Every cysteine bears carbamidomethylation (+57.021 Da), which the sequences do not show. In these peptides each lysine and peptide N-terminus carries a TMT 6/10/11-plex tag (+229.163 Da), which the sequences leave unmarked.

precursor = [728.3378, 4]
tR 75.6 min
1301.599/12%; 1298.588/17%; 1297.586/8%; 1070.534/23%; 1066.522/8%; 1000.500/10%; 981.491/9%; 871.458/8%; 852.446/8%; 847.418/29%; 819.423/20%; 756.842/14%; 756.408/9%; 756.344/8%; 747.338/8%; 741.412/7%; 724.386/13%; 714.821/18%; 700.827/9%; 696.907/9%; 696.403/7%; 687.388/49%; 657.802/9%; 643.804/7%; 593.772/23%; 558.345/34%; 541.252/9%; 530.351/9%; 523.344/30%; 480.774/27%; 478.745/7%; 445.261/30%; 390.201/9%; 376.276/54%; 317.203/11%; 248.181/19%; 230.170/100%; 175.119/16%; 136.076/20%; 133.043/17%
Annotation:
376.276  y1 +K
523.344  y2 +F
741.412  y3 +W[Dioxidation]
1070.534  y6 +AEE
317.203  b1 +S
445.261  b2 +Q
558.345  b3 +L
687.388  b4 +E
847.418  b5 +C
593.772  b8++ +HSD
657.802  b9++ +Q
714.821  b10++ +N
724.386  y3-NH3
852.446  y4-H2O
981.491  y5-H2O
530.351  a3
819.423  a5
133.043  immonium C(cam)
230.170  whole tag
Proposed peptides: {"SQLECHSDQNM[Oxidation]HQAEEW[Dioxidation]FK": 0.85}
Chemical formula: C117[13C]8H186N32[15N]2O42S2 | Explained intensity: 67% | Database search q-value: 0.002 | From protein: Neurofilament medium polypeptide (Nefm, P08553) | Residues: 273-291 | Taxon: Mus musculus | Order not shown by the fragments: H6-D8, M11-Q13, A14-E16

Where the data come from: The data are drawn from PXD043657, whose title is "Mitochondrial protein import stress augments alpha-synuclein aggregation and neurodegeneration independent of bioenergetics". The sample was taken from Mus musculus. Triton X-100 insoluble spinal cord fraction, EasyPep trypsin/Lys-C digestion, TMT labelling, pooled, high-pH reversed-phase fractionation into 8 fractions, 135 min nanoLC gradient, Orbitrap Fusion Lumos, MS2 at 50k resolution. Experimental condition: material: spinal cord, Triton X-100 insoluble fraction; extract: 0.5% Triton X-100 insoluble fraction. The peptides come from proteins digested with trypsin. The mass spectrometer used for acquisition was Orbitrap Fusion Lumos.